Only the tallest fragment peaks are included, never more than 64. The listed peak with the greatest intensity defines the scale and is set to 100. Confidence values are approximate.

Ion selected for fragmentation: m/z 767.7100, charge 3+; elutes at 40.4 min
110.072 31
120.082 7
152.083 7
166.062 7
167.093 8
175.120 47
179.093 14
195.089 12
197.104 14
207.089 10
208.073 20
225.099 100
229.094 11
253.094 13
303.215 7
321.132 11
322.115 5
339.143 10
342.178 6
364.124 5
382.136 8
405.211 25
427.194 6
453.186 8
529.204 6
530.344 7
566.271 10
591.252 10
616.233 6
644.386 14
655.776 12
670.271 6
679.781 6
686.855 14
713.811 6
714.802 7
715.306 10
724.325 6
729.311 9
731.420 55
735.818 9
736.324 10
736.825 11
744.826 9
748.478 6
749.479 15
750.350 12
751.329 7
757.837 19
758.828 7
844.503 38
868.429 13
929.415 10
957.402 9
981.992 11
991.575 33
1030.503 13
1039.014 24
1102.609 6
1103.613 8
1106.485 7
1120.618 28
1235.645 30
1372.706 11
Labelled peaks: 225.099: b2, 731.420: y6, 175.120: y1, 844.503: y7, 991.575: y8, 110.072: immonium H, 1235.645: y10, 1120.618: y9, 1039.014: y17²⁺, 197.104: a2, 644.386: y5, 686.855: y11²⁺, 868.429: y14²⁺, 1030.503: y17-NH3²⁺, 253.094: internal HD, 655.776: b11²⁺, 229.094: internal NN, 1372.706: y11, 321.132: b3-H2O, 981.992: y16²⁺, 591.252: b10²⁺, 929.415: b8, 339.143: b3, 207.089: b2-H2O, 566.271: b5, 729.311: b12²⁺, 382.136: internal EHD, 453.186: b4, 1103.613: y9-H2O 13C, 303.215: y2, 530.344: y4, 120.082: immonium F, 342.178: internal NNL, 1102.609: y9-H2O, 529.204: internal FEHD, 322.115: b3-NH3, 364.124: internal EHD-H2O
Plausible peptides: {"SHNNLSFEHDEFLSNNLKR": "99%"}
Calculated mass: 2300.0934 Da
Precursor error: +6.4 ppm
Matched intensity: 71%
Backbone bonds with an ion: 14 of 18
Neutral mass: 2300.108 Da

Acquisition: Sample origin: Homo sapiens. Proteolytic enzyme: trypsin. Fragmentation was carried out by HCD.